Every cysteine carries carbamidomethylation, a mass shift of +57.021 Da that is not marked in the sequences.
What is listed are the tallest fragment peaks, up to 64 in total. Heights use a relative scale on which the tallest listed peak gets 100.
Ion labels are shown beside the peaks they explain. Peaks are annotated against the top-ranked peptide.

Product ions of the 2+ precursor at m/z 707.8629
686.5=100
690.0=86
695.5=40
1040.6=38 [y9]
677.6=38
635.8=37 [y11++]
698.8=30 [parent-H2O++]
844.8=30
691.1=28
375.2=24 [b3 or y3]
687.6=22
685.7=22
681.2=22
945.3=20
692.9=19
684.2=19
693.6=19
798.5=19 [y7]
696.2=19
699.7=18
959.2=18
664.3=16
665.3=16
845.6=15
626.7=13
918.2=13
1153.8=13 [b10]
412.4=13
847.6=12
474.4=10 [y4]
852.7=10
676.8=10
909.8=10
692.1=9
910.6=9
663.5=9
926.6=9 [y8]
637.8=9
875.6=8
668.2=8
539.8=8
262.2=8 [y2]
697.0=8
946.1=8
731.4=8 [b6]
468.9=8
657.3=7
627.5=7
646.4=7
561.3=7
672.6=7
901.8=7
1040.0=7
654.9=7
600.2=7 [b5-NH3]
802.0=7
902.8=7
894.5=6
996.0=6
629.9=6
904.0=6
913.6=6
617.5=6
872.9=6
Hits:
1) [Carbamyl]-TTENQNPLVLDK (75%)
2) anything else (25%)
Observed mass: 1413.711 Da

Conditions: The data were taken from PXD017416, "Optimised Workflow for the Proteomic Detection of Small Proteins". The biological material was derived from Bacillus subtilis subsp. subtilis str. 168. Sample conditions: strain: 168 trp+; material: cells; extract: Lys-C digest; method: LTQ Orbitrap Elite, CID. Fragmentation was carried out by CID. Fragments were measured at unit resolution, so match them within 0.5 m/z.